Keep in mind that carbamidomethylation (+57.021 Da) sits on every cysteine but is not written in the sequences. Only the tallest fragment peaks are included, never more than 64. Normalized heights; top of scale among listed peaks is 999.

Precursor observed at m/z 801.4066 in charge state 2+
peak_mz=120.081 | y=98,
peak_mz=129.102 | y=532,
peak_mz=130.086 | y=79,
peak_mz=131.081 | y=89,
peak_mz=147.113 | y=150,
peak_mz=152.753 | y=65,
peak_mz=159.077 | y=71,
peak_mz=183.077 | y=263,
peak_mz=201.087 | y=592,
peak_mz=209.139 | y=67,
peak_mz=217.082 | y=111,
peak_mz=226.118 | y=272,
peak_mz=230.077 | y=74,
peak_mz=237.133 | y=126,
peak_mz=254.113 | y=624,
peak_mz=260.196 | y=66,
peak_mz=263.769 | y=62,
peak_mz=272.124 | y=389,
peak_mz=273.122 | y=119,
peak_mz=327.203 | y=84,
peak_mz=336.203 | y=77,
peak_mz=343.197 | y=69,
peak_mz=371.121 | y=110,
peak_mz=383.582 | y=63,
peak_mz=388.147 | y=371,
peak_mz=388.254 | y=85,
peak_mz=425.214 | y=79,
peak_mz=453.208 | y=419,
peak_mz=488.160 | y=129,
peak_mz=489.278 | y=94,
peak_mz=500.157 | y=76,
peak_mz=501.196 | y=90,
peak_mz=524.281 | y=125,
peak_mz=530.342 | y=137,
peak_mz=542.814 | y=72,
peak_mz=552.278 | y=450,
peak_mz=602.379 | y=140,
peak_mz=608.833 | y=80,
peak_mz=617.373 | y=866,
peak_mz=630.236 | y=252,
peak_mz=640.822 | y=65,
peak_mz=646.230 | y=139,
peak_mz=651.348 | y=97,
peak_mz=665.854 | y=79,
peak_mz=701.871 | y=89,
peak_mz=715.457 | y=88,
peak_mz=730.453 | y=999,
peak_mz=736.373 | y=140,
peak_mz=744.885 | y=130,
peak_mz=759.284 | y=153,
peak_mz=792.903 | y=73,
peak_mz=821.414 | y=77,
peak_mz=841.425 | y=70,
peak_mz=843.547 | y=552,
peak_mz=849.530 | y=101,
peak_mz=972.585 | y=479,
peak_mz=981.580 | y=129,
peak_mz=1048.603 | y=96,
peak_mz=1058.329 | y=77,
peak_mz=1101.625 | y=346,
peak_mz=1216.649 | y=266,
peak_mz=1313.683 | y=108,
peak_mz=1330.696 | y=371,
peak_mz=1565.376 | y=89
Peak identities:
- 129.102: y1-H2O
- 130.086: y1-NH3
- 131.081: int(SA-CO)
- 147.113: y1
- 159.077: int(SA)
- 183.077: b2-H2O
- 201.087: b2
- 230.077: int(ND)
- 254.113: b3-H2O
- 272.124: b3
- 273.122: int(SAN)
- 388.147: int(SAND)
- 488.160: int(NDEE)
- 501.196: b5
- 530.342: y4
- 608.833: y10(2+)
- 617.373: y5
- 630.236: b6
- 665.854: y11(2+)
- 730.453: y6
- 736.373: y13-NH3(2+)
- 744.885: y13(2+)
- 759.284: b7
- 792.903: parent-NH3(2+)
- 843.547: y7
- 972.585: y8
- 1101.625: y9
- 1216.649: y10
- 1330.696: y11
Candidate: [+42.0106]-ASANDEEILSNLRK
P(correct): 0.99
Modified residues: acetylation on the N-terminus
Molecular formula: C66H112N20O26
Calculated monoisotopic mass: 1600.8057 Da
Mass error: -4.4 ppm
Share of listed intensity explained: 68%
Protein: Glycine--tRNA ligase (NEMVEDRAFT_v1g162025, A7RRU7)
Observed mass: 1600.799 Da

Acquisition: Source species: Nematostella vectensis. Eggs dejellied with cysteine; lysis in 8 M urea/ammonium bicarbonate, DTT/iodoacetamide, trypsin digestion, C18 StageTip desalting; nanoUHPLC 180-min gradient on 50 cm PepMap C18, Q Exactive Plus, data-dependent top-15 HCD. Proteolysis: trypsin. Fragmentation method: HCD.